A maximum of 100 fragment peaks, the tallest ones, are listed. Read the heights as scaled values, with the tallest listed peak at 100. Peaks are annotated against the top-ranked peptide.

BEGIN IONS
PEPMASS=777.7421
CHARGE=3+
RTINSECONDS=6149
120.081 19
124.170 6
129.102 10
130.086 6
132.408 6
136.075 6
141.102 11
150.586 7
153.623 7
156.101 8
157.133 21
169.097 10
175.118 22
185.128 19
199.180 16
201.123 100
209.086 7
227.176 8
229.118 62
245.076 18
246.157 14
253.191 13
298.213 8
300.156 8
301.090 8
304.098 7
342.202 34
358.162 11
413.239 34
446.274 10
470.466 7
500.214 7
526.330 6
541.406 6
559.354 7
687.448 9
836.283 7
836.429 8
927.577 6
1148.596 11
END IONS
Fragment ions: 157.13 is int. IA-CO, 175.12 is y1+, 185.13 is int. IA, 199.18 is int. II-CO, 201.12 is a2+, 227.18 is int. II, 229.12 is b2+, 245.08 is int. DE, 246.16 is y2+, 298.21 is int. IIA, 304.10 is int. GMD, 342.20 is b3+, 358.16 is int. DEL, 413.24 is b4+, 446.27 is y4+, 526.33 is b5+, 559.35 is y5+, 687.45 is y6+
ID: DIIAILGMDELSEEDKLTVAR
Assignment confidence: highly likely
Monoisotopic mass: 2330.2039 Da | Precursor mass error: +0.2 ppm | Matched intensity: 69% | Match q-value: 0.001 | Measured neutral mass: 2330.204 Da | Order not fixed by the main ion series: D1-I2, L6-D15, T18-V19

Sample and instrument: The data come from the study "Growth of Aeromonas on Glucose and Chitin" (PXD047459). The study's record names Aeromonas bestiarum and Aeromonas rivuli. Experimental condition: strain: DSM 13956; material: culture supernatant (secretome); medium: M9 minimal medium with amorphous chitin 0.5 g/L. Enzymatic digestion was performed using trypsin. Instrument and fragmentation method: Q Exactive HF, HCD.